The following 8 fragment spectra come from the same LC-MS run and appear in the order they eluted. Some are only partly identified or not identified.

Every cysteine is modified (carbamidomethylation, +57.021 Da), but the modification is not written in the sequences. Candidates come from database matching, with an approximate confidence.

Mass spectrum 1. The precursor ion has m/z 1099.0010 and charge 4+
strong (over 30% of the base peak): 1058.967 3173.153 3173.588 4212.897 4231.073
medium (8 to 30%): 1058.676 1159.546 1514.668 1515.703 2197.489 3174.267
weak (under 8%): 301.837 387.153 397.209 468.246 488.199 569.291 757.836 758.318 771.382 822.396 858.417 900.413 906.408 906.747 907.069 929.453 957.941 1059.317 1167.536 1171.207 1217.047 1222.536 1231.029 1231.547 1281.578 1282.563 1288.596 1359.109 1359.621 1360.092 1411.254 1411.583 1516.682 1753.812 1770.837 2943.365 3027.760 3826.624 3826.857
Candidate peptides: unknown

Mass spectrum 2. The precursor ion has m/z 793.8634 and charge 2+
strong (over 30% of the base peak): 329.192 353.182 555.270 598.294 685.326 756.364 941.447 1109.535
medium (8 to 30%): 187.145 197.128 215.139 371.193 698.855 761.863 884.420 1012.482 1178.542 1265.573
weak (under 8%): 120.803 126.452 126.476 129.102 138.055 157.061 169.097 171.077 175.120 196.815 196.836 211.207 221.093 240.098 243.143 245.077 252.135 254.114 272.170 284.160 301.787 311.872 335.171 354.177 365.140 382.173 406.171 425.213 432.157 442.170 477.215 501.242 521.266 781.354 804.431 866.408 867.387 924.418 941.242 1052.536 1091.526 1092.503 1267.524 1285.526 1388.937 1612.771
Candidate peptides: no reliable match

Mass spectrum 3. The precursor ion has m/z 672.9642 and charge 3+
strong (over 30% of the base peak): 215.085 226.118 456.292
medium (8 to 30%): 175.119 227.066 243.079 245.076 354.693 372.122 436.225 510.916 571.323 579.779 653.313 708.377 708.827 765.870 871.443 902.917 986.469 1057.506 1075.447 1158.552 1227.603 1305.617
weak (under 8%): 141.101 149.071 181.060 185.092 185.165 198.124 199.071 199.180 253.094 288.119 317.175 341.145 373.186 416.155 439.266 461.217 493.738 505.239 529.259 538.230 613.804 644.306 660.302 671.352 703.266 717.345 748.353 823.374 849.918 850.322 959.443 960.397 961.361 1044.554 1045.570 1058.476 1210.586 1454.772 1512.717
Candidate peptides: unassigned

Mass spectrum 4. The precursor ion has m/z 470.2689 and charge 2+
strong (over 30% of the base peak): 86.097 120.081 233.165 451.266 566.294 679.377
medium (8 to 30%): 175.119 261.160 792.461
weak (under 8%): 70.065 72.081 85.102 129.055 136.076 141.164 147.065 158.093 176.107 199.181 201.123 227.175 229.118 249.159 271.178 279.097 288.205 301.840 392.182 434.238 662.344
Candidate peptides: not identified

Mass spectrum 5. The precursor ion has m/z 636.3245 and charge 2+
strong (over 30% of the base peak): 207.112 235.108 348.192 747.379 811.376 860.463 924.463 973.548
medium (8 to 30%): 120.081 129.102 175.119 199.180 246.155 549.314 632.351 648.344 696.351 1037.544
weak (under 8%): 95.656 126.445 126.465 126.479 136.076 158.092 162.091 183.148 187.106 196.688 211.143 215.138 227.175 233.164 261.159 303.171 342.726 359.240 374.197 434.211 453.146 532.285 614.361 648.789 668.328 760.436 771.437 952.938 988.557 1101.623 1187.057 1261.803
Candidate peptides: no confident match

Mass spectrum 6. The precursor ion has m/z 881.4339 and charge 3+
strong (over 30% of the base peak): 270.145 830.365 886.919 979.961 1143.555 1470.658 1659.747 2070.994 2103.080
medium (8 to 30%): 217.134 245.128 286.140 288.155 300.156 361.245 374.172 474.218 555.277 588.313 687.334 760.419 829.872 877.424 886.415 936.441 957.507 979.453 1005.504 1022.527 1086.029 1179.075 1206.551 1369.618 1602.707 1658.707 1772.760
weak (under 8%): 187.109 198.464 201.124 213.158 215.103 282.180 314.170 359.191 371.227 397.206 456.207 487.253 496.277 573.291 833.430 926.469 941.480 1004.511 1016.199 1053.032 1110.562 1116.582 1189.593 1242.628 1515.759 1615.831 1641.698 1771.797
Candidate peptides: no confident match
Seems to contain ions of: SSLADVLSVIGMTYSDEDRQDTLK/3 at m/z 881.77, with 288.155 b3, 359.191 b4, 361.245 y3, 474.218 b5, 573.291 b6, 1369.618 y11, 2070.994 y18

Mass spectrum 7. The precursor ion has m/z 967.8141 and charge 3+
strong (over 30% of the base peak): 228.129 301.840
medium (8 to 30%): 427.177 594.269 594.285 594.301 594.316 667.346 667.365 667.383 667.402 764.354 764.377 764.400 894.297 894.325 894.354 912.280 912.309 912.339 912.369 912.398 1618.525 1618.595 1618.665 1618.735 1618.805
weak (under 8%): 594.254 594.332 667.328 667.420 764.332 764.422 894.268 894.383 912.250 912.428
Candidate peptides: no peptide assigned

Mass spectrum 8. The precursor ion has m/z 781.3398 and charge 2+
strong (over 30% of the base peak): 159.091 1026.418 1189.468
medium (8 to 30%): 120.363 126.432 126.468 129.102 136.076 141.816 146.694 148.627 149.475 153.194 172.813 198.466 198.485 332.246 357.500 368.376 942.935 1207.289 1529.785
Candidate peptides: no peptide assigned

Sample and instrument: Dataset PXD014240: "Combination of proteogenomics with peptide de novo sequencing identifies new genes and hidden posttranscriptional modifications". Biological source: Sordaria macrospora. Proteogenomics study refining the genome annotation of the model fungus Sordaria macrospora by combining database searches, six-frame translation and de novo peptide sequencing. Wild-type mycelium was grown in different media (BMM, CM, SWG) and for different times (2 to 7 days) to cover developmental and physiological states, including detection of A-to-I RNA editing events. Experimental condition: strain: R19027 (wild type); genotype: wild type; genome: PRJNA391581; material: mycelium; time: 7 days; medium: BMM liquid medium; method: trypsin digestion, pH 8. Digest: trypsin.